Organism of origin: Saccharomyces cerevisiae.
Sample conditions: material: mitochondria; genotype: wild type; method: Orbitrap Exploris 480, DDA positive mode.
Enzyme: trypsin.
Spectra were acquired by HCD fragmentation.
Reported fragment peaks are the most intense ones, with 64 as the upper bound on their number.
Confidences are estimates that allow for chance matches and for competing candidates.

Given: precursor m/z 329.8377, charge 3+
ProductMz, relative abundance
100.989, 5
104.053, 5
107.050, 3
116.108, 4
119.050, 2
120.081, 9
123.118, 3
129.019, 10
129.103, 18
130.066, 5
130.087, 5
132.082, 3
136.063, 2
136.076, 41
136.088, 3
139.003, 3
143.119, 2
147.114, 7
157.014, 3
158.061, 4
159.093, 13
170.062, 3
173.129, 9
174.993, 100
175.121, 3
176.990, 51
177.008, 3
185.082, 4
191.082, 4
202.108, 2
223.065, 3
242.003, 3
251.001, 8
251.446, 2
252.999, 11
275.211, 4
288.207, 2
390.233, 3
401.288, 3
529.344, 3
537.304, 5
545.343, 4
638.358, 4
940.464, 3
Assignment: YWTFDKK
P(correct): 0.98
Formula: C49H66N10O12 | Precursor error: +5.2 ppm | Intensity explained: 28% | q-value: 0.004 | Organism: Saccharomyces cerevisiae | Neutral mass: 986.491 Da | Order not fixed by the main ion series: Y1-W2
Peak identities:
ion	m/z
immonium F	120.08
y1-H2O+	129.10
y1-NH3+	130.09
immonium Y	136.08
y1+	147.11
immonium W	159.09
y2+	275.21
y3+	390.23
y4+	537.30
y5+	638.36